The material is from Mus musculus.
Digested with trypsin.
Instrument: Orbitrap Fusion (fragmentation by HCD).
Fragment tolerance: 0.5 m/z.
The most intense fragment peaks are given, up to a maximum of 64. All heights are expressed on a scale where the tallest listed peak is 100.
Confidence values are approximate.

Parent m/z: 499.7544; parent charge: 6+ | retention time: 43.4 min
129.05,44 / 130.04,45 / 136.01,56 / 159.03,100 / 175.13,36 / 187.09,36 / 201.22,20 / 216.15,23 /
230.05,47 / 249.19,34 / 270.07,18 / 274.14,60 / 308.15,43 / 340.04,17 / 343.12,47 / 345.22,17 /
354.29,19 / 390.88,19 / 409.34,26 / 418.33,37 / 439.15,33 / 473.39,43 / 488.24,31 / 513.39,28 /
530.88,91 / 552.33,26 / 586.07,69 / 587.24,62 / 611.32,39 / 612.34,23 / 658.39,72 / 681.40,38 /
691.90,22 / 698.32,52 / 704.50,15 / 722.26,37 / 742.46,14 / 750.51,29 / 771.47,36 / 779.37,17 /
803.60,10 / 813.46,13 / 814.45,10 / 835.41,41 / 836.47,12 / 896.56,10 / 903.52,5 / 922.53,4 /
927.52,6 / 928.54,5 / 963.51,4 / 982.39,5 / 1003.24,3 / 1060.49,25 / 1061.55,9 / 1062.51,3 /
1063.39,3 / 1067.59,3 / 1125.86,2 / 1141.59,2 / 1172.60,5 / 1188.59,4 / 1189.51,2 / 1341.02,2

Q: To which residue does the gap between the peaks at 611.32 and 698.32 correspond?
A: The spacing comes out at 87.00. That corresponds to serine (S), residue mass 87.03.

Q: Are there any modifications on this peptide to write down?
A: No reportable modification.

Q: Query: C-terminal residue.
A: The residue is arginine (R).

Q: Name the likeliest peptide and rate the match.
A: VAHMIEWQGWGKAPTIQPQHSHEAVR [near certain, 99%]

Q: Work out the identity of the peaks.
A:
mz,ion
159.03,imm(W)
175.13,y1
274.14,y2
308.15,b3
345.22,y3
418.33,y7++
439.15,b4
530.88,y9++
552.33,b5
586.07,y16+++
611.32,y5
681.40,b6
698.32,y6
750.51,y13++
835.41,y7
836.47,y7 M+1
903.52,b16++
963.51,y8
1060.49,y9
1061.55,y9 M+1
1188.59,y10
1189.51,y10 M+1

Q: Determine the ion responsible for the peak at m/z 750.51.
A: The ion at m/z 750.51 is y13++, corresponding to the last 13 residues (PTIQPQHSHEAVR), charge 2+.

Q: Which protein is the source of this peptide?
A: Protein FAM131B (Fam131b, Q3TY60), residues 82 to 107.

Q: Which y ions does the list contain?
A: y1, y2, y3, y5, y6, y7, y8, y9, y10, y13 and y16.